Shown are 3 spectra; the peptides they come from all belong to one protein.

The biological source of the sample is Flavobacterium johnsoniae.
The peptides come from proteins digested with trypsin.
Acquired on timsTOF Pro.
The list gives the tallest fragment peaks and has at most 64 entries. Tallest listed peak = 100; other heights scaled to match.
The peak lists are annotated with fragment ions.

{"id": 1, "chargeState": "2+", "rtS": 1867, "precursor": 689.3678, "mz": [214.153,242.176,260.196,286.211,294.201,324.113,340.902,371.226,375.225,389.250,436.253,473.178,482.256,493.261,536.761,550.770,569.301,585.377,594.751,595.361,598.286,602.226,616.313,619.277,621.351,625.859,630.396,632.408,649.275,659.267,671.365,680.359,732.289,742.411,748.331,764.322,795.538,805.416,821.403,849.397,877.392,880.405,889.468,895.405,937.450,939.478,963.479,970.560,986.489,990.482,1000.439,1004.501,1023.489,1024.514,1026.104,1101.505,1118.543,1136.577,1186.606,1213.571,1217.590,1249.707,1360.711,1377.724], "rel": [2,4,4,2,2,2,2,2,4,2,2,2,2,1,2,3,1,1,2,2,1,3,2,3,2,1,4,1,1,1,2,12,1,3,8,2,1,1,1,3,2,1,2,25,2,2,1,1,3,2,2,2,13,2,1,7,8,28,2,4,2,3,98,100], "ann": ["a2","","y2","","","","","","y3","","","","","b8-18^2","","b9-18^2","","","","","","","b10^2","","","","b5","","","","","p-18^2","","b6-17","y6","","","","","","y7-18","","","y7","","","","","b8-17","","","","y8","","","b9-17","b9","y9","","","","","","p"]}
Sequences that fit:
* QILKFEEDDLK | very strong, 99%

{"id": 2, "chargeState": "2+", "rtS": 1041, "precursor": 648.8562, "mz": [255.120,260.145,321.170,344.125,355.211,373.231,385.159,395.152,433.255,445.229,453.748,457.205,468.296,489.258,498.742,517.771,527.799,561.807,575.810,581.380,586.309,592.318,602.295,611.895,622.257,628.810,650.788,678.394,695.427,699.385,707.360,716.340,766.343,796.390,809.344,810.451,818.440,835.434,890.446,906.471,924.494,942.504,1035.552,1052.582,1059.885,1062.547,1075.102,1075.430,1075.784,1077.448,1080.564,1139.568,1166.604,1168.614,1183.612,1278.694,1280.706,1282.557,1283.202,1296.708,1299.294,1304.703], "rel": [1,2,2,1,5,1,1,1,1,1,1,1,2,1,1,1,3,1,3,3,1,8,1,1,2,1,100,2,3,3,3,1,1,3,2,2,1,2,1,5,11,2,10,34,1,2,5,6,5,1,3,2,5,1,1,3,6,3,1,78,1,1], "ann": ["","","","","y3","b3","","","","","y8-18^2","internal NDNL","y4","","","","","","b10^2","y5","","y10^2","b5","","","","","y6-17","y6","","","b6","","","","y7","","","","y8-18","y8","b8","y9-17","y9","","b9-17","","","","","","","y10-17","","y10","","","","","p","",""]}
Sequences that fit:
* LMKNDNLLHAK | very strong, 99%

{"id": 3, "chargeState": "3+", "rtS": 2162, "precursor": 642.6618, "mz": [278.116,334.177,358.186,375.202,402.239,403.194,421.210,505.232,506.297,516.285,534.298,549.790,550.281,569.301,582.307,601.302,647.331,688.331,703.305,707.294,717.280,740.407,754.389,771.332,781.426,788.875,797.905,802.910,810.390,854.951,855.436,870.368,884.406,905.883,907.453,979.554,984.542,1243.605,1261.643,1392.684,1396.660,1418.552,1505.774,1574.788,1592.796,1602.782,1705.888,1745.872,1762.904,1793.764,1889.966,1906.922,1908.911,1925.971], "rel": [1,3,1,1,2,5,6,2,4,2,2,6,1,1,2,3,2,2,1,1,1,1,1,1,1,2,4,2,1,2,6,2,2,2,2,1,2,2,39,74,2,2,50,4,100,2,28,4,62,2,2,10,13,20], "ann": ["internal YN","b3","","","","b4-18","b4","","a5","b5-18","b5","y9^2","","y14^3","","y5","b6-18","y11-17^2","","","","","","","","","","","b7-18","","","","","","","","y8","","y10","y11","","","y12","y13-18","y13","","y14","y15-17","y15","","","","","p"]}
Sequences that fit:
* YGLSLMYNNIRPTNNR | very strong, 99%

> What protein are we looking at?
Outer membrane protein beta-barrel domain-containing protein (SAMN05444388_101116, A0A1M5FVW5).

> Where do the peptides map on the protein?
LMKNDNLLHAK (184-194), YGLSLMYNNIRPTNNR (195-210), QILKFEEDDLK (282-292).

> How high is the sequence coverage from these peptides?
The sequence coverage is 38 of 350 residues, equal to 11%.